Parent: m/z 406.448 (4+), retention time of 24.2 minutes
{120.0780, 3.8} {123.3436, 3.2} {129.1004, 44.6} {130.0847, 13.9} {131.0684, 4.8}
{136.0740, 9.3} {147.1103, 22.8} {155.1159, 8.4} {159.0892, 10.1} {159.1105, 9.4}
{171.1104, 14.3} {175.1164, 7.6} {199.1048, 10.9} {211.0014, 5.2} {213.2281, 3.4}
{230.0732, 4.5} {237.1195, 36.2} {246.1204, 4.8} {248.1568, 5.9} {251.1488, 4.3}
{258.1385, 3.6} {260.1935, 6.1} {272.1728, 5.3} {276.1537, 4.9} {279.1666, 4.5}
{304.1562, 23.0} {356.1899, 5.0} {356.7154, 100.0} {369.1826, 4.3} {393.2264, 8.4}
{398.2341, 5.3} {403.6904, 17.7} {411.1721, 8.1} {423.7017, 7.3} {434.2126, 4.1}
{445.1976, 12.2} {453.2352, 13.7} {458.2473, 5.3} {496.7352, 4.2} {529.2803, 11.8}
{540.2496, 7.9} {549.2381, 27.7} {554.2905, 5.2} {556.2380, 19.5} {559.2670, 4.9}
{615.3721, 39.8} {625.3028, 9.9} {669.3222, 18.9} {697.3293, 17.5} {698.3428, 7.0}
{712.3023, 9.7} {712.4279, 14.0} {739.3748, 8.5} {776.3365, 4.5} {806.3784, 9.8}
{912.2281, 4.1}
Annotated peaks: 159.0892 (W immonium), 175.1164 (y1), 199.1048 (b2-NH3), 304.1562 (y2), 403.6904 (y6++), 445.1976 (b5), 496.7352 (y7++), 540.2496 (y8++), 556.2380 (y4), 669.3222 (y5), 806.3784 (y6)
Ranking: {"SKGGDVSWHIHDER": "almost certain"}
Chemical formula: C69H103N23O23
Calculated monoisotopic mass: 1621.7597 Da
Matched intensity: 21%
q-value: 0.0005
Measured neutral mass: 1621.763 Da
Residues whose order the peaks leave open: S1-D5, H11-D12

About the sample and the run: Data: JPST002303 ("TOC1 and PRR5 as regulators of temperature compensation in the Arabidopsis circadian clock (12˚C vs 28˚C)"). Sample: Arabidopsis thaliana. Proteins were cut into peptides with trypsin. Instrument and fragmentation method: Orbitrap Exploris 480, HCD.